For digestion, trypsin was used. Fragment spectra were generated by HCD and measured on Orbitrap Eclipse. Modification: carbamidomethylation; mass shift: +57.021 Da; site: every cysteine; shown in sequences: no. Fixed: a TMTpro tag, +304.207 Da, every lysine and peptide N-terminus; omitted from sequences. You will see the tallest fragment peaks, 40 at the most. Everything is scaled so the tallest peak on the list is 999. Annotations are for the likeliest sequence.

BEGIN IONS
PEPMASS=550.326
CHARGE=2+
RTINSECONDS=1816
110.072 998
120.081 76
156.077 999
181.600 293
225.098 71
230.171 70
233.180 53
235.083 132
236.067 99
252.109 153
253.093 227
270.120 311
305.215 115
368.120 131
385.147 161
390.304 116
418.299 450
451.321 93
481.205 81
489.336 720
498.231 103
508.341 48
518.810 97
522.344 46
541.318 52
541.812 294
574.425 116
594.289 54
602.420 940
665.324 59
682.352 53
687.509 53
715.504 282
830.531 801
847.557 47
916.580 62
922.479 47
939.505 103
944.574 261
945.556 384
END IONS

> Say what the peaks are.
y1 +H = 156.077; y2 +N = 270.120; y3 +D = 385.147; y4 +L = 498.231; y6 +AL = 682.352; b1 +L = 418.299; b2 +A = 489.336; b3 +L = 602.420; b4 +L = 715.504; b5 +D = 830.531; b6 +N = 944.574; y2-H2O = 252.109; y2-NH3 = 253.093; y3-NH3 = 368.120; y4-NH3 = 481.205; y5-NH3 = 594.289; y6-NH3 = 665.324; a1 = 390.304; a3 = 574.425; a4 = 687.509; a6 = 916.580; parent-H2O²⁺ = 541.318; parent-NH3²⁺ = 541.812; H immonium = 110.072; whole tag = 305.215

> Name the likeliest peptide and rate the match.
LALLDNH
ID confidence: confident
Also possible: none found

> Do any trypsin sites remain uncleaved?
Zero.

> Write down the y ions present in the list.
y1, y2, y3, y4 and y6.

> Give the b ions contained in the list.
b1, b2, b3, b4, b5 and b6.